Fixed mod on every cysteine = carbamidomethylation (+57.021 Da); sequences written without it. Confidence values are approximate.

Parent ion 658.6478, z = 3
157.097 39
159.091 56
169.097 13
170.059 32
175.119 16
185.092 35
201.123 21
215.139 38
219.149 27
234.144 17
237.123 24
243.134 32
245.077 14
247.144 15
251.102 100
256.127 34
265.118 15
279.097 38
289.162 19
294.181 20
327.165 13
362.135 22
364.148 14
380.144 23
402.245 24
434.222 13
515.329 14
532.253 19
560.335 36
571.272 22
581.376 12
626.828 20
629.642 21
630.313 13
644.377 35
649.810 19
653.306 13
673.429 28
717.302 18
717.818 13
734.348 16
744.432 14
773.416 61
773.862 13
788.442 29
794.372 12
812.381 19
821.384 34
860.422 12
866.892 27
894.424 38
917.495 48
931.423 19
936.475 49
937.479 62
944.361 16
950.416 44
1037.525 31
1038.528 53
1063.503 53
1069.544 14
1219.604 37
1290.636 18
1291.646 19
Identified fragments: 234.144 is y2 +SK | 434.222 is y4 +AE | 571.272 is y5 +H | 734.348 is y6 +Y | 821.384 is y7 +S | 950.416 is y8 +E | 1063.503 is y9 +L | 532.253 is y9²⁺ | 1219.604 is y11 +GV | 1290.636 is y12 +A | 629.642 is y18³⁺ | 185.092 is b2 +SP | 256.127 is b3 +A | 327.165 is b4 +A | 812.381 is b9 | 794.372 is b9-H2O | 157.097 is a2 | 1291.646 is y12 iso1
Peptide call: SPAAEDIAGVLESYHAESK
Probability: 99%
Formula: C85H132N22O32
Theoretical neutral mass: 1972.9378 Da
Precursor mass error: -8.2 ppm
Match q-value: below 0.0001
From protein: 3-hydroxyisobutyryl-CoA hydrolase (Hibch, A0A8C2M4P8)
Location: 233-251
Measured neutral mass: 1972.922 Da
Probable co-eluting peptide: DYTYEELLNR, 2+, precursor 658.31. Ions: 175.119 is y1 | 279.097 is b2 | 289.162 is y2 | 380.144 is b3 | 402.245 is y3 | 515.329 is y4 | 773.416 is y6 | 936.475 is y7 | 1037.525 is y8

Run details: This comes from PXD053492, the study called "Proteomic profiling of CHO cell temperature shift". Organism of origin: Cricetulus griseus. Sample details: strain: CHO-K1 (monoclonal antibody producing); material: cells; medium: SFM-II; treatment: 37 °C (no shift). Proteolysis: trypsin. Instrument = Orbitrap Eclipse; fragmentation = HCD.